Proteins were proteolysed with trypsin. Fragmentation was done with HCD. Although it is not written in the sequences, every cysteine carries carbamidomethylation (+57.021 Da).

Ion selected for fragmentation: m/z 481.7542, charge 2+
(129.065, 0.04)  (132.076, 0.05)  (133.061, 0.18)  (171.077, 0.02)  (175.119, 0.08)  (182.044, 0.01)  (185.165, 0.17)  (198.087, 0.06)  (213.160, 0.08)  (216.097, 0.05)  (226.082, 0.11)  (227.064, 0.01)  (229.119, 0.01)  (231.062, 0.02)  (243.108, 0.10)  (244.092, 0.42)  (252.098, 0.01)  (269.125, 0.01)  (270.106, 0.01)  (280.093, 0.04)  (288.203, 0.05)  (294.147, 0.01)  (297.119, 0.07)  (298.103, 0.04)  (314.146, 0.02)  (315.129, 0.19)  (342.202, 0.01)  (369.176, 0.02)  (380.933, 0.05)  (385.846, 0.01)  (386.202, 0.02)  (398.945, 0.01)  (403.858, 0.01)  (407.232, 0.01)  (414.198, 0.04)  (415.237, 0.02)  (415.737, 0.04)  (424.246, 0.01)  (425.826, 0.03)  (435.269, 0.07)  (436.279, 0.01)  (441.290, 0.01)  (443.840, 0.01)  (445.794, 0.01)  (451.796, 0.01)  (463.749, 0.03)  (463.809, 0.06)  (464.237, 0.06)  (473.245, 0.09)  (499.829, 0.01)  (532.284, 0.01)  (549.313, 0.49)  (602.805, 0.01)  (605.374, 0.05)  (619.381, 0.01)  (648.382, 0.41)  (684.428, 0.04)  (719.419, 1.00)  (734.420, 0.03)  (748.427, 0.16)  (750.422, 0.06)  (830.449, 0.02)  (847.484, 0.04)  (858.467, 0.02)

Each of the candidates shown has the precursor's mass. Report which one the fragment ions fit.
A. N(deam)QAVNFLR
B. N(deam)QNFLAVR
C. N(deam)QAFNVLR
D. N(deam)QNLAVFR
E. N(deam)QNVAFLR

A (N(deam)QAVNFLR). Ion types: b and y; matched: 11 for A, 6 for B, 8 for C, 6 for D and 8 for E.

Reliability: good
Annotated peaks:
175.119 y1 +R
288.203 y2 +L
435.269 y3 +F
549.313 y4 +N
648.382 y5 +V
719.419 y6 +A
847.484 y7 +Q
424.246 y7(2+)
244.092 b2 +N(deam)Q
315.129 b3 +A
414.198 b4 +V
532.284 y4-NH3
830.449 y7-NH3
226.082 b2-H2O
227.064 b2-NH3
297.119 b3-H2O
298.103 b3-NH3
216.097 a2
386.202 a4
473.245 prec-NH3(2+)